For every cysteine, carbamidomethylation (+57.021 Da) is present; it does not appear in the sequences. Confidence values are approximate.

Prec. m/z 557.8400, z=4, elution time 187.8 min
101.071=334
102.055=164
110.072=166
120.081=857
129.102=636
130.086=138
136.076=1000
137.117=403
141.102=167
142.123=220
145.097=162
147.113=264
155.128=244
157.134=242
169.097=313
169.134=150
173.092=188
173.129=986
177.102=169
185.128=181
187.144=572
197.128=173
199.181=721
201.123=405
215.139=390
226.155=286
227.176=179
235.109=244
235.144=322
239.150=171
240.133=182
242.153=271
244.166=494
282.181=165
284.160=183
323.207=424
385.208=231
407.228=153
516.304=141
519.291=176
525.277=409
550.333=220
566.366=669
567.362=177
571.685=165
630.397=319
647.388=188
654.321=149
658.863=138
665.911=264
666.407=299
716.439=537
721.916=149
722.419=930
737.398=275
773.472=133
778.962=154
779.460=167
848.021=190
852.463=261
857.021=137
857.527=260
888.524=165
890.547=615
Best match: LTSTLPALTALQKPQVPPKPK (prob. 90%)
Modifications: none
Formula: C103H178N26O28
Calculated mass: 2227.3304 Da
Protein: B-cell linker protein (BLNK, Q8WV28)
Taxon: Homo sapiens
Residues whose order the peaks leave open: L1-T2, S3-L5, P6-L8, L11-K13, P14-V16, P17-K19
Fragment matches: 147.113 -> y_1; 244.166 -> y_2; 566.366 -> y_5; 890.547 -> y_8; 630.397 -> y_11++; 665.911 -> y_12++; 716.439 -> y_13++; 857.021 -> y_16++; 571.685 -> y_16+++; 215.139 -> b_2; 516.304 -> b_5; 129.102 -> y_1-H2O; 130.086 -> y_1-NH3; 226.155 -> y_2-H2O; 848.021 -> y_16-H2O++; 197.128 -> b_2-H2O; 284.160 -> b_3-H2O; 385.208 -> b_4-H2O; 779.460 -> b_8-H2O; 187.144 -> a_2; 282.181 -> internal LPA; 323.207 -> internal PPK; 519.291 -> internal PQVPP; 647.388 -> internal PQVPPK; 101.071 -> Imm-Q; 666.407 -> y_12++ isotope; 857.527 -> y_16++ isotope

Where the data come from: The sample was obtained from Homo sapiens. Conditions of this sample: material: formalin-fixed paraffin-embedded tumor tissue; clinical group: diffuse large B-cell lymphoma; mixed: patient tumor and super-SILAC cell line standard; extract: tryptic peptides, strong anion exchange fractionation. Enzyme used for proteolysis: trypsin. The experiment used HCD for fragmentation.